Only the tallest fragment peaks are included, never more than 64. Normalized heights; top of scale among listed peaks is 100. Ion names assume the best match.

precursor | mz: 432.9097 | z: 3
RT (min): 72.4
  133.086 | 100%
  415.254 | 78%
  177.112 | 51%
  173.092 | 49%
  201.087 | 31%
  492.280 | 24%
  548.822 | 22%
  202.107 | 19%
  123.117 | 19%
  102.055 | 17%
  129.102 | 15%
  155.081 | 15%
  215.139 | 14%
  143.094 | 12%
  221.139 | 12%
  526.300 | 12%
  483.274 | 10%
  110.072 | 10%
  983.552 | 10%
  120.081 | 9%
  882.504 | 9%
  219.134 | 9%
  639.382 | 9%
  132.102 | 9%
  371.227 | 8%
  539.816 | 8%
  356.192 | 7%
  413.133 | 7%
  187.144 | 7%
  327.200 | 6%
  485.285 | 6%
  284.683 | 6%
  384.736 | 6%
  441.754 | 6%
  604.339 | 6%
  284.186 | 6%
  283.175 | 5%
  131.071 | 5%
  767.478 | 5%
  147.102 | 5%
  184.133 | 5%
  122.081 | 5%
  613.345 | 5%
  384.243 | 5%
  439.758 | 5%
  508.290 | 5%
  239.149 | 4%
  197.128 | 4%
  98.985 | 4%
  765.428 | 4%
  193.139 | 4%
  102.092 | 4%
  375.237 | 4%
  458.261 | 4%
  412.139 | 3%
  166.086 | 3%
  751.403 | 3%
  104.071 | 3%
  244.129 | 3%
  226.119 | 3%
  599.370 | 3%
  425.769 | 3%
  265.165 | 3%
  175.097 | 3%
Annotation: 132.102: y1 | 219.134: y2 | 356.192: y3 | 526.300: y5 | 639.382: y6 | 767.478: y7 | 384.243: y7^2+ | 882.504: y8 | 441.754: y8^2+ | 983.552: y9 | 492.280: y9^2+ | 548.822: y10^2+ | 613.345: y11^2+ | 201.087: b2 | 508.290: y5-H2O | 375.237: y7-H2O^2+ | 483.274: y9-H2O^2+ | 539.816: y10-H2O^2+ | 604.339: y11-H2O^2+ | 173.092: a2 | 458.261: int. ITDK | 102.055: immonium E | 110.072: immonium H
Proposed peptide: AEITDKLGLHSL (99%)
Mods: none; Elemental formula: C57H97N15O19; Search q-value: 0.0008; Stretches of unproven order: G8-L9

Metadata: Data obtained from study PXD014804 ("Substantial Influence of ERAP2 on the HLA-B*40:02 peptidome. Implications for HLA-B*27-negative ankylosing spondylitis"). Biological source: Homo sapiens. Conditions of this sample: strain: HMy2.C1R transfected with HLA-B*40:02; material: B lymphoblastoid cells; extract: HLA class I-bound peptides (W6/32 immunoaffinity, acid elution). Protease digestion: not performed. Instrument: Q Exactive, HCD.